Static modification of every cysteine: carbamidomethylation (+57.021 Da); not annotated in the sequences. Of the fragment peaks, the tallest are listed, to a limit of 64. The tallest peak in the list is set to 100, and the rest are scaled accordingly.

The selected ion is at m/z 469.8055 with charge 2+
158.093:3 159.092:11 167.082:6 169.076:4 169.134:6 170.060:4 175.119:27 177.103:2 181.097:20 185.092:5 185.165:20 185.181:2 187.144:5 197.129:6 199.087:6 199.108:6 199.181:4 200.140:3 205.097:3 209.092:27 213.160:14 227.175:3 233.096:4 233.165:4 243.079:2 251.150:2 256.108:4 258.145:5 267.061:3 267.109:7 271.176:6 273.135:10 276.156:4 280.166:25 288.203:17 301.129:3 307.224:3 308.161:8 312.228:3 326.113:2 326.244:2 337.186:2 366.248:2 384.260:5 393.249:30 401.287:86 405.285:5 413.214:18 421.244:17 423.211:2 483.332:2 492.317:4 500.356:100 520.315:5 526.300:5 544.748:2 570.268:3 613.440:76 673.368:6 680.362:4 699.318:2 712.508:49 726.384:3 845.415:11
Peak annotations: y1 = 175.119; y2 = 288.203; y3 = 401.287; y4 = 500.356; y5 = 613.440; y5²⁺ = 307.224; y6 = 712.508; y7²⁺ = 405.285; y1-NH3 = 158.093; y2-NH3 = 271.176; y3-NH3 = 384.260; y4-NH3 = 483.332; b2-H2O = 209.092; b3-H2O = 308.161; b4-H2O = 421.244; b5-H2O = 520.315; a2 = 199.108; internal-PV-CO = 169.134; internal-VL-CO = 185.165; internal-PV = 197.129; internal-LI-CO = 199.181; internal-VL = 213.160; internal-LI = 227.175; internal-VLV = 312.228; internal-LVL = 326.244
Best candidate: EPVLVLIR
Estimated confidence: secure, 99%
Modified residues: none | Formula: C44H79N11O11 | Monoisotopic mass: 937.5961 Da | Precursor error: +0.4 ppm | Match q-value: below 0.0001 | Organism: Aquifex aeolicus

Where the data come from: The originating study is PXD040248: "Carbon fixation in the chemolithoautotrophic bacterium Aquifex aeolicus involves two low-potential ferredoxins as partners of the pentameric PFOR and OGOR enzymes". Biological source: Aquifex aeolicus. Sample conditions: strain: VF5; material: cells; medium: SME mineral medium with thiosulfate under H2/CO2; time: late exponential phase; extract: total protein extract (5% SDS), S-Trap digestion. The digestion used trypsin. How were the spectra acquired? On Q Exactive, using HCD.